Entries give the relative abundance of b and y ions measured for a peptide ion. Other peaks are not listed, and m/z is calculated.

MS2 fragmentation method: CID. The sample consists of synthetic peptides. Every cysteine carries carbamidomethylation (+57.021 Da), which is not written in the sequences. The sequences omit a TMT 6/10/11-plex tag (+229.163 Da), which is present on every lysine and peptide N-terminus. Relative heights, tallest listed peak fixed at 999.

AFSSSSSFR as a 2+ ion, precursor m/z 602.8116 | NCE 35
175.119   190 y1
248.629   20 y4²⁺
301.207   490 b1
322.187   70 y2
409.219   70 y3
448.276   350 b2
496.251   90 y4
535.308   220 b3
583.283   110 y5
622.340   230 b4
670.315   190 y6
709.372   340 b5
757.348   529 y7
796.404   350 b6
883.436   689 b7
904.416   999 y8
1030.504   919 b8

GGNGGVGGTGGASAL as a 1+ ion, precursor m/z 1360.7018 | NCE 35
458.256   110 b3
515.278   150 b4
572.299   370 b5
671.367   589 b6
690.342   20 y9
728.389   300 b7
785.410   290 b8
789.410   20 y10
846.432   10 y11
886.458   420 b9
903.453   40 y12
943.479   300 b10
1000.501   589 b11
1071.538   859 b12
1074.517   20 y14
1158.570   959 b13
1229.607   999 b14

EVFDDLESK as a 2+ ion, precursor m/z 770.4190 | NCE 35
359.213   230 b1
376.276   60 y1
458.281   220 b2
463.308   350 y2
591.316   40 y8²⁺
592.350   110 y3
605.350   180 b3
705.434   749 y4
720.377   999 b4
820.461   589 y5
835.404   779 b5
935.488   140 y6
948.488   110 b6
1077.530   250 b7
1082.557   290 y7
1164.562   40 b8
1181.625   240 y8

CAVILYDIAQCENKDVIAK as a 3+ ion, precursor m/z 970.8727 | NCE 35
376.276   433 y1
390.201   100 b1
447.313   166 y2
461.238   133 b2
560.397   433 y3
566.379   67 y6²⁺
623.400   200 y7²⁺
659.465   333 y4
673.390   366 b4
687.922   33 y8²⁺
767.937   133 y9²⁺
774.492   133 y5
786.474   233 b5
831.966   200 y10²⁺
867.485   200 y11²⁺
924.027   766 y12²⁺
949.538   999 b6
981.540   133 y13²⁺
1063.072   433 y14²⁺
1064.565   466 b7
1069.063   67 b14²⁺
1119.614   366 y15²⁺
1126.576   666 b15²⁺
1131.750   33 y6
1176.156   699 y16²⁺
1177.649   366 b8
1225.690   233 y17²⁺
1232.653   233 b17²⁺
1245.793   100 y7
1248.686   100 b9
1261.209   133 y18²⁺
1268.171   200 b18²⁺
1374.836   33 y8
1376.745   233 b10
1534.866   33 y9
1665.818   67 b12
1733.962   33 y11

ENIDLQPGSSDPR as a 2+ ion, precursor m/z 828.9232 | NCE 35
272.172   460 y2
359.213   20 b1
473.256   20 b2
586.340   30 b3
701.367   310 b4
715.337   110 y7
814.451   50 b5
942.509   240 b6
956.480   200 y9
1071.506   20 y10
1184.591   10 y11
1298.634   30 y12
1385.675   999 b11

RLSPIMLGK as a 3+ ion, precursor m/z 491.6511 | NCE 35
193.639   30 b1²⁺
217.152   40 y2²⁺
250.181   10 b2²⁺
273.694   30 y3²⁺
293.697   70 b3²⁺
339.215   10 y4²⁺
342.224   60 b4²⁺
376.276   509 y1
386.271   20 b1
398.766   430 b5²⁺
433.297   999 y2
444.283   20 y6²⁺
464.286   609 b6²⁺
499.355   20 b2
520.828   440 b7²⁺
546.381   559 y3
549.339   100 b8²⁺
586.387   30 b3
677.422   280 y4
683.440   10 b4
790.506   20 y5
796.524   190 b5
887.559   30 y6
927.565   130 b6

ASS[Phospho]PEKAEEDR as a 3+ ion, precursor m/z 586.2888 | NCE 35
175.119   30 y1
290.146   30 y2
419.188   10 y3
488.767   40 y6²⁺
548.231   180 y4
553.288   999 y7²⁺
555.238   270 b3
569.799   40 b6²⁺
601.814   549 y8²⁺
605.318   10 b7²⁺
619.268   20 y5
669.839   20 b8²⁺
685.314   30 y9²⁺
734.360   60 b9²⁺
791.874   50 b10²⁺

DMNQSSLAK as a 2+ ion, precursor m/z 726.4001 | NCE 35
345.197   769 b1
376.276   869 y1
431.763   20 y6²⁺
447.313   759 y2
476.238   519 b2
560.397   320 y3
590.281   569 b3
647.429   769 y4
734.461   629 y5
805.371   420 b5
862.520   380 y6
892.403   370 b6
976.562   779 y7
1005.487   659 b7
1076.524   999 b8
1107.603   879 y8